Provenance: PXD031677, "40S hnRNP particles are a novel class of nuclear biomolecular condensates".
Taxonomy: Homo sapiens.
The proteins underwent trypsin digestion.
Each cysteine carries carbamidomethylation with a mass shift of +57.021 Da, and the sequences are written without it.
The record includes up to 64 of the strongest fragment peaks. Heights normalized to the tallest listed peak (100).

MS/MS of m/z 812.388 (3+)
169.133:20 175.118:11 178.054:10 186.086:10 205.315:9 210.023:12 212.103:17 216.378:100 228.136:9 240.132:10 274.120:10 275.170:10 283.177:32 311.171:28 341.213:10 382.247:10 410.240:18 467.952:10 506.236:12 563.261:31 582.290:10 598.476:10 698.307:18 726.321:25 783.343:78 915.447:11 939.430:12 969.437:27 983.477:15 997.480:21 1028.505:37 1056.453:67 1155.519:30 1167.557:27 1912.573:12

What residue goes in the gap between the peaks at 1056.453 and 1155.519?
The observed gap, 99.066, agrees with the residue mass of valine (V), 99.068.

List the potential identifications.
GGPVVCNGQLQGIVSWGYGCAQK (confidence 99%)

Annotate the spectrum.
y7+	783.343
y9+	1056.453
a4+	283.177
y5+	563.261
y10+	1155.519
b4+	311.171
b12+	1167.557
y6+	726.321
b5+	410.240
b3+	212.103
y4+	506.236
a5+	382.247
y2+	275.170
internal SW	274.120
internal GQ	186.086

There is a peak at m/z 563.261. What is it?
The signal at m/z 563.261 corresponds to y5+, namely the last 5 residues (GCAQK), charge 1+.